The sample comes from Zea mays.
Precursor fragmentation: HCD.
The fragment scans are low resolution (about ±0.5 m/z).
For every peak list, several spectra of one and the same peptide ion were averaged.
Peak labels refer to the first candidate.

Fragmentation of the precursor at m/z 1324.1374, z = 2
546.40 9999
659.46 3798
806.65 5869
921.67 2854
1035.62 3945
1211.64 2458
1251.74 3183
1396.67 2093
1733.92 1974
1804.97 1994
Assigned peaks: 546.40 is y6+ | 659.46 is y7+ | 806.65 is y8+ | 921.67 is y9+ | 1035.62 is y10+ | 1251.74 is y12+ | 1733.92 is y16+ | 1804.97 is y17+ | 1396.67 is b13+
Top hit: GPYQGKPDATFSFTDNDFLGIATGK (prob. 0.90)
Calculated monoisotopic mass: 2646.2602 Da
Share of listed intensity explained: 94%
Cleavages seen: 8 of 24
Order taken from the database: G1-D8, T10-F13, T14-D15, G20-K25